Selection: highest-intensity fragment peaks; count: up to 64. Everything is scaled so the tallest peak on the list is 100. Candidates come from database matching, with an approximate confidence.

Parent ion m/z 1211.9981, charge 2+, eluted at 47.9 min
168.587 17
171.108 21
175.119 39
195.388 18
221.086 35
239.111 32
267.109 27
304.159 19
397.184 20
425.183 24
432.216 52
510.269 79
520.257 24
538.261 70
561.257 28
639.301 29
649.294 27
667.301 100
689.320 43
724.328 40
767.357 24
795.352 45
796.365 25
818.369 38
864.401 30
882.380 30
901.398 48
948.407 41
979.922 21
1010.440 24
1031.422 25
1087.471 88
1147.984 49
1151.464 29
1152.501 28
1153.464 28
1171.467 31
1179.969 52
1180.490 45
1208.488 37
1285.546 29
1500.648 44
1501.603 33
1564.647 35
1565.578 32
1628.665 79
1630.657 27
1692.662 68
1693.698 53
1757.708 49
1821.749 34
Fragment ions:
y1 175.119
y2 304.159
y3 432.216
y4 561.257
y5 689.320
y6 818.369
y8 1151.464
b5 538.261
b6 667.301
b7 724.328
b8 795.352
b9 882.380
b10 1010.440
y7-CH4SO 901.398
y8-CH4SO 1087.471
b5-H2O 520.257
b6-H2O 649.294
b9-H2O 864.401
a6 639.301
Top hit: IGETHEGASQM(ox)DWM(ox)EQEQER, probability 0.98
Molecular formula: C97H147N29O40S2
Precursor mass error: +0.6 ppm
Backbone bonds with an ion: 13 of 19
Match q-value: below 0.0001
From protein: Elongation factor G (fusA, Q04MH7)
Taxon: Streptococcus pneumoniae
Precursor neutral mass: 2421.982 Da

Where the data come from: Species listed for the study: Streptococcus pneumoniae TIGR4 and Streptococcus pneumoniae D39. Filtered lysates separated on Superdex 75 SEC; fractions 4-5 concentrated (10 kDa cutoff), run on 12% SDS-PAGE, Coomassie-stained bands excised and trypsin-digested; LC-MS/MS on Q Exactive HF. The proteins were cleaved with trypsin. Recorded on Q Exactive HF.